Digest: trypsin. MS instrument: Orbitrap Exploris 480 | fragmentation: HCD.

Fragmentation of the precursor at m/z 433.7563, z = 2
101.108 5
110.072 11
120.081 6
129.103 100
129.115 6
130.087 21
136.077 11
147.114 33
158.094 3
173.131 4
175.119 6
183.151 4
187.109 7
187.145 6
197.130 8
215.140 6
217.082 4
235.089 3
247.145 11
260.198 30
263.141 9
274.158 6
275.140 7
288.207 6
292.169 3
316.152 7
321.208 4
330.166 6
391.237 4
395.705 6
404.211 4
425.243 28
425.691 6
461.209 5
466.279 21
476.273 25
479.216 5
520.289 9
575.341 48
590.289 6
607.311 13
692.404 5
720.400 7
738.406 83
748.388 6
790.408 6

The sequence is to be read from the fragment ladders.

A precursor at m/z 433.7563 with charge 2+ means a neutral mass of 865.498 Da.

Reading from the C-terminal end, the y series starts at water plus a proton (19.018):
y1 147.114: +128.096 = K
y2 260.198: +113.084 = L/I
y4 476.273: +216.075 = a gap that fits C + L/I, or D + T, or E + S (order open)
y5 575.341: +99.068 = V
y6 738.406: +163.065 = Y
Remaining mass between the last y ion and MH+: 128.10 = K

b ladder from the N-terminus, baseline proton = 1.007:
b2 292.169: +291.162 = a gap that fits K + Y (order open)
b3 391.237: +99.068 = V
b5 607.311: +216.074 = a gap that fits C + L/I, or D + T, or E + S (order open)
b6 720.400: +113.089 = L/I
Last b ion to MH+ minus water: 128.09 = K

Putting the steps together: KYV[216.074]LK. This is not a full sequence. Read L as L or I.

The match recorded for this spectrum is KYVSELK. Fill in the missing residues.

SE weighs 216.075, for the gap of 216.074.
Total: 865.491 Da calculated, 865.498 Da from the precursor.

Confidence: 99%
Fragment assignments: a1 at 101.108 | y1-H2O at 129.103 | y1-NH3 at 130.087 | immonium Y at 136.077 | y1 at 147.114 | internal-VS at 187.109 | internal-SE at 217.082 | y2 at 260.198 | internal-YV at 263.141 | b2-H2O at 274.158 | b2-NH3 at 275.140 | b2 at 292.169 | internal-VSE at 316.152 | internal-SEL at 330.166 | b3 at 391.237 | parent-NH3++ at 425.243 | y4 at 476.273 | internal-YVSE at 479.216 | y5 at 575.341 | b5-NH3 at 590.289 | b5 at 607.311 | a6 at 692.404 | b6 at 720.400 | y6 at 738.406